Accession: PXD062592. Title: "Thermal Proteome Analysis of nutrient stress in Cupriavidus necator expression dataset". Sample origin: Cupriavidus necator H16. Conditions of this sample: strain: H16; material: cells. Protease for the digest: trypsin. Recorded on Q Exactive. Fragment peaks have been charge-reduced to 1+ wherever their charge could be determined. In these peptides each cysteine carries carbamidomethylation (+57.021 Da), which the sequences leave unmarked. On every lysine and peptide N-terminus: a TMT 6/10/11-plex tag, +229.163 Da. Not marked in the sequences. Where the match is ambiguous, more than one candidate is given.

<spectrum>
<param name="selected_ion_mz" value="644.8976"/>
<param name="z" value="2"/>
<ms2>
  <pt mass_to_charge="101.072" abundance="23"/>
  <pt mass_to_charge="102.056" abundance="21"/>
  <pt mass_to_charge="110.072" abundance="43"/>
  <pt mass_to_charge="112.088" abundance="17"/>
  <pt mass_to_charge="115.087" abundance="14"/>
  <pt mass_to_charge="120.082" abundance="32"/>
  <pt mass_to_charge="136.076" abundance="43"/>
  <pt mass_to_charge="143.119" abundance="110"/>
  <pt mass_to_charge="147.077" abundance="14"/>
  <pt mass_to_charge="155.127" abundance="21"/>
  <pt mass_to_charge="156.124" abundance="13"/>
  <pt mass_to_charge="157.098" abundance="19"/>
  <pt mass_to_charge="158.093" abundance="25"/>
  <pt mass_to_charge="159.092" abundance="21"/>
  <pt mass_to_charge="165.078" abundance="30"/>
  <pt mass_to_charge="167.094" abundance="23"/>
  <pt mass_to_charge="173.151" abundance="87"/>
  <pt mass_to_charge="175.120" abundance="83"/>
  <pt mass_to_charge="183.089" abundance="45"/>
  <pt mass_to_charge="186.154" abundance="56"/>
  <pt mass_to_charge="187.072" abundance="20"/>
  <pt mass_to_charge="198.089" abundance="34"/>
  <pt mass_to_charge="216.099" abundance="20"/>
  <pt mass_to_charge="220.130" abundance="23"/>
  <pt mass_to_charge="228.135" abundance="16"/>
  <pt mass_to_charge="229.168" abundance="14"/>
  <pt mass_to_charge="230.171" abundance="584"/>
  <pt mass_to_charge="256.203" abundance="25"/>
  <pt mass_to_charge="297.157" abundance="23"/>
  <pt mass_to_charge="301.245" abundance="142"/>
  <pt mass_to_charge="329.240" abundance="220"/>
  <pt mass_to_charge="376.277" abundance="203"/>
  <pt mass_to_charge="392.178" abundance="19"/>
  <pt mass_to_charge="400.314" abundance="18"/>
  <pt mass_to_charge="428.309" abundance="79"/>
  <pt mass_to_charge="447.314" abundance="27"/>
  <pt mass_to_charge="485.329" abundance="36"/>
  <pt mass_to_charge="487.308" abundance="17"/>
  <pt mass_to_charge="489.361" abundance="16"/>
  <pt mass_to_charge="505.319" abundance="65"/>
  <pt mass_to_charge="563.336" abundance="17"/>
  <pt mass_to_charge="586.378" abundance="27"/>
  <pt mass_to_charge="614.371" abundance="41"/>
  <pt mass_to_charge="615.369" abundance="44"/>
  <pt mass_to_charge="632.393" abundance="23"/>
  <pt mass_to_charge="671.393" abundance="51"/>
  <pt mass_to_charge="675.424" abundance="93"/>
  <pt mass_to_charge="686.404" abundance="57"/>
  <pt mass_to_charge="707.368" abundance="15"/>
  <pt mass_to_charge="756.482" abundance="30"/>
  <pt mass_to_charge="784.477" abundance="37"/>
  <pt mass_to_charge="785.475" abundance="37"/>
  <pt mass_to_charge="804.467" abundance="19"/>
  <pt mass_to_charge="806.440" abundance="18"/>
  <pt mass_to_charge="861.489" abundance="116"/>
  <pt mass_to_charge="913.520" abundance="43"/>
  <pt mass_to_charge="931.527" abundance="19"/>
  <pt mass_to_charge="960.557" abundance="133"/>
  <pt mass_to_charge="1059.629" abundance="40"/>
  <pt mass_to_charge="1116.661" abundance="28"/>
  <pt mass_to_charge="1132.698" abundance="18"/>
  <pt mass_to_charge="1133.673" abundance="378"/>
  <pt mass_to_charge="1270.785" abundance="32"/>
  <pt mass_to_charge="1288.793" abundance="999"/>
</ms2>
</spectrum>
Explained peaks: precursor+ = 1288.793, tag ion = 230.171, b1+ = 329.240, y1+ = 376.277, a1+ = 301.245, y7+ = 960.557, y6+ = 861.489, y4+ = 675.424, b2+ = 428.309, y2+ = 505.319, b5+ = 671.393, b7+ = 913.520, b4+ = 614.371, b6+ isotope = 785.475, b6+ = 784.477, b3+ = 485.329, a6+ = 756.482, a4+ = 586.378, imm(E) = 102.056, y5+ = 804.467, a2+ = 400.314, y2-H2O+ = 487.308
Suggested sequence: VVGEGIEK
Conf.: 99%
PTMs: only the fixed ones
Mass error: +0.2 ppm
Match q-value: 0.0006
Protein: Elongation factor Ts (tsf, Q0KA17)
Observed mass: 1287.781 Da
Peptide ends: one end was not made by the enzyme